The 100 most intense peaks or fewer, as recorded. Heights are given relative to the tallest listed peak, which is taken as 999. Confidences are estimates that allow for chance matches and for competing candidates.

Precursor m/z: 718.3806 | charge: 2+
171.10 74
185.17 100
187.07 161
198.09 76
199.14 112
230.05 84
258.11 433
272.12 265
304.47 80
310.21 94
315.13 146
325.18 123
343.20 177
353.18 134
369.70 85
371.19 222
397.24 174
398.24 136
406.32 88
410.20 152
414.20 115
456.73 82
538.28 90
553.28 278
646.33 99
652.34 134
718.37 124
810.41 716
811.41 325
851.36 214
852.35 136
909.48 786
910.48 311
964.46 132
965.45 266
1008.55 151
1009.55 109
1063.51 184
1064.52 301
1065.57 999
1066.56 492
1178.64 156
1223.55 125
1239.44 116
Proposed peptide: EGAIGVVSAVGTGYR [firm]
Chemical formula: C62H102N18O21
Monoisotopic mass: 1434.7467 Da
Precursor error: -0.0 ppm
Share of listed intensity explained: 62%
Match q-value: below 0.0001
Ions assigned:
  187.07 b2
  199.14 internal VV
  258.11 b3
  343.20 a4
  353.18 b4-18
  371.19 b4
  410.20 b5-18
  553.28 y5
  652.34 y6
  810.41 y8
  811.41 y8 iso1
  909.48 y9
  910.48 y9 iso1
  1008.55 y10
  1009.55 y10 iso1
  1065.57 y11
  1066.56 y11 iso1
  1178.64 y12

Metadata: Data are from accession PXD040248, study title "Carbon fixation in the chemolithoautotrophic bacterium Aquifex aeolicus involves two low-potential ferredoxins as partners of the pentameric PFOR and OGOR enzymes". The material is from Aquifex aeolicus. Experimental condition: strain: VF5; material: cells; medium: SME mineral medium with H2/CO2 and thiosulfate; time: late exponential phase; extract: soluble fraction. Proteolysis was carried out with trypsin. These are HCD spectra acquired on Q Exactive.